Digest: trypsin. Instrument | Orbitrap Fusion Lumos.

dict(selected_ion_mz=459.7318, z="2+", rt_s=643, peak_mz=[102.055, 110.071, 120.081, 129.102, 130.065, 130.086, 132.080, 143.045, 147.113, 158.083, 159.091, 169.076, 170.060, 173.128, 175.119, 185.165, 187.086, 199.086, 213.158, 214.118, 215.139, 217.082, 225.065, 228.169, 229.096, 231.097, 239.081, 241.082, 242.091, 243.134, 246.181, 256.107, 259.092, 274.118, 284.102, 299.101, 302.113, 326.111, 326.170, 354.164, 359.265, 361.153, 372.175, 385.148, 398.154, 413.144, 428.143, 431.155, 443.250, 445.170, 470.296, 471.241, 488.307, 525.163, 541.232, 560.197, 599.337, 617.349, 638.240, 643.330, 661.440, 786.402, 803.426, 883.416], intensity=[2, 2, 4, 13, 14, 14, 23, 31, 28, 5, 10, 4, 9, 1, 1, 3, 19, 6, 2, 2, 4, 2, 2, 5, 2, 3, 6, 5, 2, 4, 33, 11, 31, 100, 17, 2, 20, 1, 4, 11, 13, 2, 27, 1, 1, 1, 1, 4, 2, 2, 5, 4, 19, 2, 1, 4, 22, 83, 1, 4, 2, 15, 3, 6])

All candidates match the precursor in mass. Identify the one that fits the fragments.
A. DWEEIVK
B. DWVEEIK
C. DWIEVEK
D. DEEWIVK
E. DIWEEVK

The answer is A. Number of matched b and y ions: 9 for A, 4 for B, 4 for C, 5 for D and 3 for E.

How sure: confident, 99%
Matched peaks: y1 = 147.113, y2 = 246.181, y3 = 359.265, y4 = 488.307, y5 = 617.349, y6 = 803.426, b2 = 302.113, b3 = 431.155, b4 = 560.197, y1-18 = 129.102, y1-17 = 130.086, y2-18 = 228.169, y4-18 = 470.296, y5-18 = 599.337, y6-17 = 786.402, b2-18 = 284.102, b3-18 = 413.144, a2 = 274.118, int. IV-28 = 185.165, int. IV = 213.158, int. EI-28 = 215.139, int. EE-28 = 231.097, int. EE-18 = 241.082, int. EI = 243.134, int. EE = 259.092, int. EEI-18 = 354.164, int. EEI = 372.175, int. WEE = 445.170, int. EEIV = 471.241, immonium E = 102.055, immonium W = 159.091